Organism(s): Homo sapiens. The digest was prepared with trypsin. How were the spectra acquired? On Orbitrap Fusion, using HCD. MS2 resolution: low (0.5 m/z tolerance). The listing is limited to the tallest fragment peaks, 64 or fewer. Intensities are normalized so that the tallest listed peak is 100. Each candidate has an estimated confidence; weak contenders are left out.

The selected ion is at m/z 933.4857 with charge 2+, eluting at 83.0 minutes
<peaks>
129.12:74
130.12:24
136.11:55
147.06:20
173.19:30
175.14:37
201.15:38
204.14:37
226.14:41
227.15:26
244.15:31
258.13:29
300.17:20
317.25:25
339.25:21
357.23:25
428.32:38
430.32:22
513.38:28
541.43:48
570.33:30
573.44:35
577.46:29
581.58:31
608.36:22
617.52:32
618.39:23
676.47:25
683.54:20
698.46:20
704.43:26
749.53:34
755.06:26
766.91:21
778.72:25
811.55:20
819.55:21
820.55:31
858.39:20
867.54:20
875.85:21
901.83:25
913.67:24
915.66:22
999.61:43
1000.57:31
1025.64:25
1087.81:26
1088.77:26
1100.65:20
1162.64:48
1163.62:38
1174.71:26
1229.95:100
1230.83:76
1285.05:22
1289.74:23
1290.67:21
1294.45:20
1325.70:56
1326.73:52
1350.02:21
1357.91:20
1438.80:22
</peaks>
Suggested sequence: KDLAIYYSYGDFLLGK
ID confidence: 99%
Modified residues: none; Formula: C90H132N18O25; Calculated mass: 1864.9611 Da; Precursor error: -2.3 ppm; Intensity explained: 50%; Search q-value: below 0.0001; From protein: 28S rRNA (cytosine(4447)-C(5))-methyltransferase (NOP2, P46087); Location: 272-287; Taxon: Homo sapiens; Precursor neutral mass: 1864.957 Da; Order taken from the database: K1-D2, S8-Y9
Annotated peaks: [(129.12, "y1-H2O"), (136.11, "imm. Y"), (147.06, "y1"), (204.14, "y2"), (226.14, "b2-H2O"), (244.15, "b2"), (300.17, "y3-NH3"), (317.25, "y3"), (339.25, "b3-H2O"), (357.23, "b3"), (428.32, "b4"), (430.32, "y4"), (513.38, "a5"), (541.43, "b5"), (577.46, "y5"), (676.47, "a6"), (704.43, "b6"), (749.53, "y7"), (867.54, "b7"), (999.61, "y9"), (1000.57, "y9 iso1"), (1100.65, "b9-NH3"), (1162.64, "y10"), (1163.62, "y10 iso1"), (1174.71, "b10"), (1289.74, "b11"), (1290.67, "b11 iso1"), (1325.70, "y11"), (1326.73, "y11 iso1"), (1438.80, "y12")]